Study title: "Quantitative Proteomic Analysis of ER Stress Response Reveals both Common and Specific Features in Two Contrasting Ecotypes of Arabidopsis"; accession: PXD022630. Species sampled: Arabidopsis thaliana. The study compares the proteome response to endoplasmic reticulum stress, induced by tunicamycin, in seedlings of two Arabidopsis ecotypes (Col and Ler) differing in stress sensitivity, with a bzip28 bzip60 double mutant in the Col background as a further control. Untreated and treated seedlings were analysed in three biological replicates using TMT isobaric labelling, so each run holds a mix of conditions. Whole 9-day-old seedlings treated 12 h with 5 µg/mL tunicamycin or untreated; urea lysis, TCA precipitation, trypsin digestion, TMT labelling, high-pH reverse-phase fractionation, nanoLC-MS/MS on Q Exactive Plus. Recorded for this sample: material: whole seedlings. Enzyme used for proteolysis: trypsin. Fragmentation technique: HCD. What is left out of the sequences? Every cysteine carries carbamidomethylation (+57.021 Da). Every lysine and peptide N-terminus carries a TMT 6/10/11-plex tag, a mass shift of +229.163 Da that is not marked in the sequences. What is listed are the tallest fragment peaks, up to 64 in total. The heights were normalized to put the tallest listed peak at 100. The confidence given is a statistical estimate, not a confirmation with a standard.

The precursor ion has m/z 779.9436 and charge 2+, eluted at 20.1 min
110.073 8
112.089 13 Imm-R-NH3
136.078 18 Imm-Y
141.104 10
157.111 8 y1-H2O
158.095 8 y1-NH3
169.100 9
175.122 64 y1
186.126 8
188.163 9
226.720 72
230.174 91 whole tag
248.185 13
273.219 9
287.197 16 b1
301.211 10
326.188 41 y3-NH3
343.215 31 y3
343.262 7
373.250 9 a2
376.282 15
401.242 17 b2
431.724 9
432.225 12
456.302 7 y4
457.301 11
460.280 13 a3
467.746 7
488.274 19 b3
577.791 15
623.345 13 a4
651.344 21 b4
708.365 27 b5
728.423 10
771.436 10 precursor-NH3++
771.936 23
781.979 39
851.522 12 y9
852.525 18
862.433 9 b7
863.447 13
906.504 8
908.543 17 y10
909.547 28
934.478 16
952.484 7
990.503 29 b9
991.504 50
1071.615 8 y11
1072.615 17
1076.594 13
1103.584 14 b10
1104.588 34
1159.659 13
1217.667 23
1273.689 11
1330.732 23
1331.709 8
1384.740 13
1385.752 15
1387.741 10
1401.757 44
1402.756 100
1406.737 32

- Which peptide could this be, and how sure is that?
  1) GNSYGPGAGILPAR (confident, 99%)

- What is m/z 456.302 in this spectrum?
  The m/z 456.302 peak is y4, meaning the last 4 residues (LPAR), charge 1+.

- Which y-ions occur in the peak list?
  y1, y3, y4, y9, y10 and y11.

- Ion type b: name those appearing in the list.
  b1, b2, b3, b4, b5, b7, b9 and b10.

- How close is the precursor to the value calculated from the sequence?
  The m/z should be 779.9306 in theory, so the error is +16.7 ppm.